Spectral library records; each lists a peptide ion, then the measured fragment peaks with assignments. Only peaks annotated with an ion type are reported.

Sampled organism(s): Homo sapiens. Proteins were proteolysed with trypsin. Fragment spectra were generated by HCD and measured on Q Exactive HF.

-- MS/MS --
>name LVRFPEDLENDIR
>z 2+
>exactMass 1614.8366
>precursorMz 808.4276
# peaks
m/z:120.081 | height:110 | label:immonium F
m/z:157.109 | height:34 | label:y1-18
m/z:158.093 | height:72 | label:y1-17
m/z:175.119 | height:353 | label:y1
m/z:185.165 | height:115 | label:a2
m/z:213.160 | height:75 | label:b2
m/z:271.177 | height:60 | label:y2-17
m/z:288.203 | height:999 | label:y2
m/z:342.129 | height:30 | label:PED internal
m/z:352.234 | height:67 | label:b3-17
m/z:369.261 | height:135 | label:b3
m/z:488.335 | height:30 | label:a4
m/z:516.332 | height:36 | label:b4
m/z:517.274 | height:34 | label:y4
m/z:742.431 | height:45 | label:b6
m/z:759.399 | height:164 | label:y6
m/z:857.454 | height:313 | label:b7
m/z:874.427 | height:32 | label:y7
m/z:1100.521 | height:161 | label:y9
m/z:1247.594 | height:75 | label:y10
m/z:1328.651 | height:366 | label:b11
Conf.: firm